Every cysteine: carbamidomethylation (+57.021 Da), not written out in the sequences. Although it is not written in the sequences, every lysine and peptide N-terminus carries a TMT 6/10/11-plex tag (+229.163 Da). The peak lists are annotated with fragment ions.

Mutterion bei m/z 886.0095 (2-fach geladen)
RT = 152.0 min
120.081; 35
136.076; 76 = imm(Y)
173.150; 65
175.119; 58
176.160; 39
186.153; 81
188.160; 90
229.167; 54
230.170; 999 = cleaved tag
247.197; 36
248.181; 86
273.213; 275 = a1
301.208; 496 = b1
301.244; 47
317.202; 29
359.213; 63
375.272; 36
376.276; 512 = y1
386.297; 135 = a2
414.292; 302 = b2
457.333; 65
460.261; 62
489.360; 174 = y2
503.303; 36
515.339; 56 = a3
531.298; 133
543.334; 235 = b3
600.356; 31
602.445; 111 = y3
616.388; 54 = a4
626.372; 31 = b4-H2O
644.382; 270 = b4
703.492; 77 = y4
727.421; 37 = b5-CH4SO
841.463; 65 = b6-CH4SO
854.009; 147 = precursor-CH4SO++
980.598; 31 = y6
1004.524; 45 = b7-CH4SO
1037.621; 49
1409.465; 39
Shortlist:
1. ALETM(ox)NYTLIK | secure, 99%
Elemental formula: C74[13C]8H137N15[15N]2O23S
Error: +2.3 ppm
Explained intensity: 78%
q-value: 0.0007
Observed mass: 1770.004 Da
Order taken from the database: N6-Y7

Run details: In terms of species, the sample is from Emiliania huxleyi. The peptides result from digestion with trypsin. MS2 spectra: HCD, acquired on Q Exactive HF.